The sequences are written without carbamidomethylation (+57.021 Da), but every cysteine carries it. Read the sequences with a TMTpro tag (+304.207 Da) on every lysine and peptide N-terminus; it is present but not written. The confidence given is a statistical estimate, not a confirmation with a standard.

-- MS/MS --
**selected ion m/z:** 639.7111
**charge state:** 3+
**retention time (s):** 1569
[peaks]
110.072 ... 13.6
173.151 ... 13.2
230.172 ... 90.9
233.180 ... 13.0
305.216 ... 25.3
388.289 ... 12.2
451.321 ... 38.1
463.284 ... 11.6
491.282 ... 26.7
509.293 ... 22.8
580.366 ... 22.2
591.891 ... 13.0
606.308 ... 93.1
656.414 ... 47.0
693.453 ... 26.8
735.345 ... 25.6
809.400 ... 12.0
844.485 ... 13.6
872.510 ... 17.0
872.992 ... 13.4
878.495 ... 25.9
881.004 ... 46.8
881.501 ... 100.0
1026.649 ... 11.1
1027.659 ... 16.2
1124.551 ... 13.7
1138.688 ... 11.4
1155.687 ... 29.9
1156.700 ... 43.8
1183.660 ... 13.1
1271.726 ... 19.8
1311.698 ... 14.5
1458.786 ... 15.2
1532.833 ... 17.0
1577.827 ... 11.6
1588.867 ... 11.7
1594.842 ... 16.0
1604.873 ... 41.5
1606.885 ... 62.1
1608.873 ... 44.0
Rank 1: EGDEEKVAK (prob. 98%)
Elemental formula: C65[13C]21H144N14[15N]6O27
Error: +4.1 ppm
Intensity explained: 25%
Bond coverage: 4 of 8
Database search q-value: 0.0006
Taxon: Mus musculus
Precursor neutral mass: 1916.111 Da
Marked peaks:
- 305.216: cleaved tag
- 451.321: y(1)
- 463.284: a(2)
- 491.282: b(2)
- 591.891: y(5)++
- 606.308: b(3)
- 656.414: y(6)++
- 735.345: b(4)

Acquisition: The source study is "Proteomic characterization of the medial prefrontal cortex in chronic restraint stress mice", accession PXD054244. The sample analysed here came from Mus musculus. Protein digestion was performed with trypsin. Acquired on Orbitrap Fusion Lumos.